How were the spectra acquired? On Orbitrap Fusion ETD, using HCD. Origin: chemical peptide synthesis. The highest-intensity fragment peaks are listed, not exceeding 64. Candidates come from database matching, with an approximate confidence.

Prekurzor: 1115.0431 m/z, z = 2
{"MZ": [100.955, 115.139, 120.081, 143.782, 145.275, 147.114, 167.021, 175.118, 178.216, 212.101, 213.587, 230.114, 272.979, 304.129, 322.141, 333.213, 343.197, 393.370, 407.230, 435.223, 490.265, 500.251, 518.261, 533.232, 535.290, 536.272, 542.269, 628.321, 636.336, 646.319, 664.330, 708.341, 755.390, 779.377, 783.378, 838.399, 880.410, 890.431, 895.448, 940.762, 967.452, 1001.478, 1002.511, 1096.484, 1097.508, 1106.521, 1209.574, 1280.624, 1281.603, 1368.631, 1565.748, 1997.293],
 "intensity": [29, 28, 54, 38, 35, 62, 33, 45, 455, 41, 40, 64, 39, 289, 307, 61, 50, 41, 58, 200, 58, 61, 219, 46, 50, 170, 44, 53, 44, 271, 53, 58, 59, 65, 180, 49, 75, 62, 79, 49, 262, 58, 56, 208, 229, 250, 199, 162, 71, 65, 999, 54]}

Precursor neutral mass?
2228.072 Da, where the mass equals 2 times (m/z − 1.00728).

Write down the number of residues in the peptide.
22 amino acid residues.

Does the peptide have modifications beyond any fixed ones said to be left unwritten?
Yes, this peptide carries carbamidomethylation on C16.

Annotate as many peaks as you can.
147.114 is y1, 333.213 is y3, 708.341 is y7, 779.377 is y8, 880.410 is y9, 967.452 is y10, 1096.484 is y11, 1209.574 is y12, 1280.624 is y13, 1565.748 is y16, 783.378 is y16(2+), 322.141 is b3, 435.223 is b4, 536.272 is b5, 664.330 is b6, 838.399 is y17-H2O(2+), 304.129 is b3-H2O, 518.261 is b5-H2O, 646.319 is b6-H2O, 1002.511 is b10-H2O, 407.230 is a4, 636.336 is a6, 1106.521 is parent-NH3(2+), 212.101 is int TQ-H2O, 230.114 is int TQ, 343.197 is int LTQ, 490.265 is int FLTQ, 120.081 is Imm-F

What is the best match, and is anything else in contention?
SSFLTQPTSALESTAC[Carbamidomethyl]GSASVK
Confidence: 0.99

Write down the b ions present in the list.
b3, b4, b5 and b6.

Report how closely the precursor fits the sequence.
Since the calculated m/z is 1115.0388, the error works out to +3.8 ppm.

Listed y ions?
y1, y3, y7, y8, y9, y10, y11, y12, y13 and y16.

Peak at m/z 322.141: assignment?
The peak at m/z 322.141 is the ion b3, which here means the first 3 residues (SSF), charge 1+.